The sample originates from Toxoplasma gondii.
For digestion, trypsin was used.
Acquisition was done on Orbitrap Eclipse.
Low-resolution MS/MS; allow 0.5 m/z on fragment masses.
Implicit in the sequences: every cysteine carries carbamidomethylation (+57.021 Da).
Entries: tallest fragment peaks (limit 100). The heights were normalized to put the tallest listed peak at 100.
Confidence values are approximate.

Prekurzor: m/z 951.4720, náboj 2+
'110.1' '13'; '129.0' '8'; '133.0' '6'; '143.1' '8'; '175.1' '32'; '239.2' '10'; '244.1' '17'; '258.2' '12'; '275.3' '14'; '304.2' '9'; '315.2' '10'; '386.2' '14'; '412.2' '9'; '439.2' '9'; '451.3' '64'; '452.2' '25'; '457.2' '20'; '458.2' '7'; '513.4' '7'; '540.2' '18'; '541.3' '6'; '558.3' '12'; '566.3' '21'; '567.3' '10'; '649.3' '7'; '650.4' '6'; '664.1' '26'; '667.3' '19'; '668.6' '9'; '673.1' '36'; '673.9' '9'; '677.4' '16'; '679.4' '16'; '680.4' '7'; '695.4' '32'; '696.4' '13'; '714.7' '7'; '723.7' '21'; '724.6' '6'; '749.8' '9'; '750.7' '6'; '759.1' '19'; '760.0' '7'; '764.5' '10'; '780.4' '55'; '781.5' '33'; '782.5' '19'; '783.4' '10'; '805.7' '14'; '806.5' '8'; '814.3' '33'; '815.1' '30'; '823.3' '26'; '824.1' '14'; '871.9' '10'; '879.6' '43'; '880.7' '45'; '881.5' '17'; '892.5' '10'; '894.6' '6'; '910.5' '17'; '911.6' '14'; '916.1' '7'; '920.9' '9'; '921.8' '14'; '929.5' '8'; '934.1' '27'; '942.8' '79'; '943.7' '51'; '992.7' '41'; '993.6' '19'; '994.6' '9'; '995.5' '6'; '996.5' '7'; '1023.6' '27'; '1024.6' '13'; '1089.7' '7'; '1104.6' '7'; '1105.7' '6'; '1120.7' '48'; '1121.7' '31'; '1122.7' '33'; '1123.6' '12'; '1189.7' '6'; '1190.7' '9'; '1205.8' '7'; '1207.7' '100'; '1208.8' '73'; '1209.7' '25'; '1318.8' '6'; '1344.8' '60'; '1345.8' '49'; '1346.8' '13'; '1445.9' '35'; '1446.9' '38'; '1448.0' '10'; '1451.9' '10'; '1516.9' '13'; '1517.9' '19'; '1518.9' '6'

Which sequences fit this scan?
1. AADQATHSQLVTLDFER - very high, 99%

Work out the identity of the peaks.
110.1 [immonium H] | 143.1 [b2] | 175.1 [y1] | 258.2 [b3] | 304.2 [y2] | 386.2 [b4] | 439.2 [b5-H2O] | 451.3 [y3] | 452.2 [y3 isotope] | 457.2 [b5] | 458.2 [b5 isotope] | 558.3 [b6] | 566.3 [y4] | 567.3 [y4 isotope] | 664.1 [y11-H2O^2] | 667.3 [a7] | 673.1 [y11^2] | 677.4 [b7-H2O] | 679.4 [y5] | 680.4 [y5 isotope] | 695.4 [b7] | 696.4 [b7 isotope] | 723.7 [y12^2] | 759.1 [y13^2] | 764.5 [b8-H2O] | 780.4 [y6] | 781.5 [y6 isotope] | 782.5 [b8] | 783.4 [b8 isotope] | 879.6 [y7] | 880.7 [y15^2] | 892.5 [b9-H2O] | 910.5 [b9] | 916.1 [y16^2] | 942.8 [precursor-H2O^2] | 992.7 [y8] | 993.6 [y8 isotope] | 1023.6 [b10] | 1024.6 [b10 isotope] | 1104.6 [b11-H2O] | 1120.7 [y9] | 1121.7 [y9 isotope] | 1122.7 [b11] | 1123.6 [b11 isotope] | 1189.7 [y10-H2O] | 1190.7 [y10-NH3] | 1205.8 [b12-H2O] | 1207.7 [y10] | 1208.8 [y10 isotope] | 1318.8 [b13-H2O] | 1344.8 [y11] | 1345.8 [y11 isotope] | 1445.9 [y12] | 1446.9 [y12 isotope] | 1451.9 [b14] | 1516.9 [y13]

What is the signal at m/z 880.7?
At m/z 880.7: y15^2, corresponding to the last 15 residues (DQATHSQLVTLDFER), charge 2+.